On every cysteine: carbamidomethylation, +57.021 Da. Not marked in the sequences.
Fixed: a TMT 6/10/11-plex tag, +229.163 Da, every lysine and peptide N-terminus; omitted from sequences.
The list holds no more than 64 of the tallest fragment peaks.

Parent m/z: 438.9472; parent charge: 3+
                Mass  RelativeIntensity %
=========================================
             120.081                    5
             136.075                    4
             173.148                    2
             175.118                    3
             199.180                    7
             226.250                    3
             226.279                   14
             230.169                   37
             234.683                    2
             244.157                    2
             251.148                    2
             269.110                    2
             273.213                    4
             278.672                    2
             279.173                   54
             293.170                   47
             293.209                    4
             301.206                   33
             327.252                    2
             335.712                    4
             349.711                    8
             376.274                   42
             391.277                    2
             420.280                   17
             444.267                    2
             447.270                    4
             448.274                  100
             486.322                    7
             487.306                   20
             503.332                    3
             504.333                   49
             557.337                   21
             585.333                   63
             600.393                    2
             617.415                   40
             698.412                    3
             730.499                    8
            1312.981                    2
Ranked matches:
1) AFHLLQK	99%
Theoretical neutral mass: 1313.8225 Da | Mass error: -2.1 ppm | Matched intensity: 81% | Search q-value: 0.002 | Protein match: Cyclin-dependent kinase 8 (CDK8, P49336) | Precursor neutral mass: 1313.820 Da | Order not fixed by the main ion series: none
Marked peaks:
376.274 → y1
504.333 → y2
617.415 → y3
730.499 → y4
301.206 → b1
448.274 → b2
585.333 → b3
293.170 → b3(2+)
698.412 → b4
349.711 → b4(2+)
486.322 → y2-H2O
487.306 → y2-NH3
244.157 → y2-NH3(2+)
600.393 → y3-NH3
273.213 → a1
420.280 → a2
557.337 → a3
251.148 → internal HL
120.081 → imm. F
230.169 → tag ion

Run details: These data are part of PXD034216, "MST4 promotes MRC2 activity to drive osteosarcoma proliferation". Sampled organism(s): Homo sapiens. Conditions of this sample: strain: SaOS-2; material: osteosarcoma cells; tmt mix: MST4 overexpression and empty vector control, three replicates each. Peptides were produced with trypsin as the protease. The measurements used Orbitrap Fusion as the mass spectrometer and HCD for fragmentation.